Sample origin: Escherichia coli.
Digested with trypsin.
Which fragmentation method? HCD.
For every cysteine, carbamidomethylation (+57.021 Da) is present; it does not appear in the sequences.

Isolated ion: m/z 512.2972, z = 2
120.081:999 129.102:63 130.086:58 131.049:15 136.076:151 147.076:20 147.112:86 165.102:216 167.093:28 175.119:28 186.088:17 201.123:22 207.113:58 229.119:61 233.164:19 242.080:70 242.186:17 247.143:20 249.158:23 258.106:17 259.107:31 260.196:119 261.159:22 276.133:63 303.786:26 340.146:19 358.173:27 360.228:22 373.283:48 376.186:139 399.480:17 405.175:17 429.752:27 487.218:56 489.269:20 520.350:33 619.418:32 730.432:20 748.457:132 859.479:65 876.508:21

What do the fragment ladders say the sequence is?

The precursor m/z of 512.2972 at charge 2+ translates to a neutral mass of 1022.580 Da.

y ions: C-terminus first, starting mass water plus a proton (19.018):
y1 147.112: +128.094 = K
y2 260.196: +113.084 = L/I
y3 373.283: +113.087 = L/I
y4 520.350: +147.067 = F
y5 619.418: +99.068 = V
y6 748.457: +129.039 = E
y7 876.508: +128.051 = Q
Beyond the last y ion, up to the whole peptide (MH+): 147.08 = F

b ladder, starting at 1.007 for a proton, read from the N-terminus:
b2 276.133: +275.126 = a gap consistent with F + Q, or K + M(+15.99)
b3 405.175: +129.042 = E

The peptide matched here is FQEVFILK; its mass is calculated as 1022.580 Da. These steps cannot tell L from I.

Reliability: 99%
Assignments:
147.112	y1 +K
260.196	y2 +L
373.283	y3 +I
520.350	y4 +F
619.418	y5 +V
748.457	y6 +E
876.508	y7 +Q
276.133	b2 +FQ
405.175	b3 +E
129.102	y1-18
130.086	y1-17
242.186	y2-18
429.752	y7-18^2
259.107	b2-17
487.218	b4-17
859.479	b7-18
201.123	internal EV-28
229.119	internal EV
233.164	internal FI-28
247.143	internal VF
258.106	internal QE
261.159	internal FI
358.173	internal EVF-18
360.228	internal VFI
376.186	internal EVF
489.269	internal EVFI
120.081	Imm-F